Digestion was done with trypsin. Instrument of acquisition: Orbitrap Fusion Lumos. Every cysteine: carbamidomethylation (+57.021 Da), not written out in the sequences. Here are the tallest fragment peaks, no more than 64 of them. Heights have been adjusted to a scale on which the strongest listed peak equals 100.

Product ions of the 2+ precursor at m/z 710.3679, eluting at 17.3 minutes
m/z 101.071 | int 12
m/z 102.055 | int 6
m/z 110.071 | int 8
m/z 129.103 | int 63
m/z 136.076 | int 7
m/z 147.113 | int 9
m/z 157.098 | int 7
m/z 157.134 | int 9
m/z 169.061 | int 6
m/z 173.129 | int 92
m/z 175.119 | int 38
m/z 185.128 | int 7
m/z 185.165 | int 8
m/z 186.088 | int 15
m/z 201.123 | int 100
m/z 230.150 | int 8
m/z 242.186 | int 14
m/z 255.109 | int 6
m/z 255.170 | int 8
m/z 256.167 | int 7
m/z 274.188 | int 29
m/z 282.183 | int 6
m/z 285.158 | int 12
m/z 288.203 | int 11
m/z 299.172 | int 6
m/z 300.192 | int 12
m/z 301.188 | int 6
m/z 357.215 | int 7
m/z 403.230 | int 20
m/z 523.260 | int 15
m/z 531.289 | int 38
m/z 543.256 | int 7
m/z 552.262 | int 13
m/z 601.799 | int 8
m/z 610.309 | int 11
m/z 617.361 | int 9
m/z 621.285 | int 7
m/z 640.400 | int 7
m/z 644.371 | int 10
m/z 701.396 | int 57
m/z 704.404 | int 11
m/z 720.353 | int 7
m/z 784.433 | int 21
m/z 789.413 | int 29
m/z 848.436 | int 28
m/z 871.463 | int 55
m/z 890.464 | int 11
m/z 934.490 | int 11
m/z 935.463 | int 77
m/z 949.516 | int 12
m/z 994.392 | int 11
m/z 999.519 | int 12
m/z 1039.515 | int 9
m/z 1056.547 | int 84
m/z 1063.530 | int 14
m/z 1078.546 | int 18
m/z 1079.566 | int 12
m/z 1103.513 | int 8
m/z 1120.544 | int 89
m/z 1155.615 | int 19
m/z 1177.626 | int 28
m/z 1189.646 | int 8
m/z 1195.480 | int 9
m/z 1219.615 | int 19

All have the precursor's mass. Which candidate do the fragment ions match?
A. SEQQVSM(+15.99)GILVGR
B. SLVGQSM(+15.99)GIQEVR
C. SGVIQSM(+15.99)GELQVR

Answer: B
The number of matched b and y ions is 1 for A, 15 for B and 8 for C.

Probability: 99%
Peaks accounted for: 201.123 = b2; 173.129 = a2; 1120.544 = y10; 1056.547 = y10-CH4SO; 935.463 = y8; 129.103 = internal-VG-CO; 701.396 = y6; 871.463 = y8-CH4SO; 175.119 = y1; 531.289 = y4; 274.188 = y2; 848.436 = y7; 784.433 = y7-CH4SO; 403.230 = y3; 1219.615 = y11; 1155.615 = y11-CH4SO; 523.260 = y9-H2O++; 186.088 = internal-GQ; 1063.530 = y9; 552.262 = y10-NH3++; 101.071 = imm(Q); 300.192 = b3; 999.519 = y9-CH4SO; 285.158 = internal-VGQ; 610.309 = y11++; 644.371 = y5; 601.799 = y11-NH3++; 1103.513 = y10-NH3; 357.215 = b4; 157.098 = internal-VG; 282.183 = b3-H2O; 102.055 = imm(E); 299.172 = internal-GIQ